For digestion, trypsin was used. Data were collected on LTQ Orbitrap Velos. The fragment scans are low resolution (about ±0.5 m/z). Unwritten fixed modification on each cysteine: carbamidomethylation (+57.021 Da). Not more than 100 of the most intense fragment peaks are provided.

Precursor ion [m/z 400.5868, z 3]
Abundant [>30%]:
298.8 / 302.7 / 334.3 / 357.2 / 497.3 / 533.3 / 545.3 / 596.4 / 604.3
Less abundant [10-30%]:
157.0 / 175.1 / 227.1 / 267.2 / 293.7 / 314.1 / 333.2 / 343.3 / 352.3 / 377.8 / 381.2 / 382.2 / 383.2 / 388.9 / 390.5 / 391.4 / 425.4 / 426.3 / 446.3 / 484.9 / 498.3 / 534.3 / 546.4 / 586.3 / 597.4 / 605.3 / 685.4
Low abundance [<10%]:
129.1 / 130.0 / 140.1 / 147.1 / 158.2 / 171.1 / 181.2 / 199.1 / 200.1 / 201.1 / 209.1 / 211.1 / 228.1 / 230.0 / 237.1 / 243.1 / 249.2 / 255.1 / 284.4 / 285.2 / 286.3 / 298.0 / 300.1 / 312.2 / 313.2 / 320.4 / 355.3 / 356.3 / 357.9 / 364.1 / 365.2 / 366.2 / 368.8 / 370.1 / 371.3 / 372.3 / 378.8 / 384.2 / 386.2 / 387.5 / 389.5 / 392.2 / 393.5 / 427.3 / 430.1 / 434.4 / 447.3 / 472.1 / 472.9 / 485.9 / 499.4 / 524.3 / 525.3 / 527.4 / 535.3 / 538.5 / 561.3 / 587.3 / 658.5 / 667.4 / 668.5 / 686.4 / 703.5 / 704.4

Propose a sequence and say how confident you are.
1) KLAIAVASIWK [confident, 99%]

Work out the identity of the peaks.
147.1 [y1] | 157.0 [b3(2+)] | 249.2 [b5(2+)] | 267.2 [y4(2+)] | 298.8 [b6(2+)] | 302.7 [y5(2+)] | 313.2 [b3] | 333.2 [y2] | 334.3 [b7(2+)] | 352.3 [y6(2+)] | 377.8 [b8(2+)] | 425.4 [b9-18(2+)] | 426.3 [b4] | 427.3 [b4 isotope] | 446.3 [y3] | 447.3 [y3 isotope] | 497.3 [b5] | 498.3 [b5 isotope] | 533.3 [y4] | 534.3 [y4 isotope] | 586.3 [y5-18] | 596.4 [b6] | 597.4 [b6 isotope] | 604.3 [y5] | 605.3 [y5 isotope] | 667.4 [b7] | 668.5 [b7 isotope] | 685.4 [y6-18] | 703.5 [y6] | 704.4 [y6 isotope]

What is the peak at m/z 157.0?
m/z 157.0: b3(2+), the first 3 residues (KLA), charge 2+.